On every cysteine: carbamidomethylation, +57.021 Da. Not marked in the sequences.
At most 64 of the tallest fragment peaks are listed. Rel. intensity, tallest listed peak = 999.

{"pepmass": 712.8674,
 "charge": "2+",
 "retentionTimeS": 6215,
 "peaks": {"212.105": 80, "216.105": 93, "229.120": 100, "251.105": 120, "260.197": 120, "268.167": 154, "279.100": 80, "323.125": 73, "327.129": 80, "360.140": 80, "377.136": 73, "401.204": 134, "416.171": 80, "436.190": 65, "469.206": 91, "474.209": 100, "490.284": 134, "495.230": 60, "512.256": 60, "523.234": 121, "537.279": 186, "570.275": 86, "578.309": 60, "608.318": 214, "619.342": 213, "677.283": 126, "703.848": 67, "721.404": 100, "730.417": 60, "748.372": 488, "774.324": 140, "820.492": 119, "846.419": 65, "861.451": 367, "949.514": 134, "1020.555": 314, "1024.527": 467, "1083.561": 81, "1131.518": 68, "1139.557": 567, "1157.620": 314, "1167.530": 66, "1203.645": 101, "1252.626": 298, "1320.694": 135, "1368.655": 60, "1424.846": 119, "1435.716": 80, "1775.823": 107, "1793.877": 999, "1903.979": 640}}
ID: ATLDYLEETELK (0.99)
Modifications: none; Chemical formula: C63H101N13O24; Mass error: +8.4 ppm; Bonds covered: 8 of 11; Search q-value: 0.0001; Order not shown by the fragments: A1-T2, T9-E10, L11-K12
Peak annotations: 260.197 = y2+ | 268.167 = b3-H2O+ | 360.140 = int(EET) | 401.204 = b4+ | 490.284 = y4+ | 570.275 = y9++ | 619.342 = y5+ | 703.848 = p-H2O++ | 748.372 = y6+ | 861.451 = y7+ | 1024.527 = y8+ | 1139.557 = y9+ | 1252.626 = y10+

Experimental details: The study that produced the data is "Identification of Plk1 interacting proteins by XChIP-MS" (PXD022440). Sample: Xenopus laevis. Sample details: material: chromatin immunoprecipitate from sperm nuclei replicated in egg extract; extract: formaldehyde cross-linked chromatin immunoprecipitation, in-gel tryptic digest. Proteolytic enzyme: trypsin. The instrument used was TripleTOF 4600.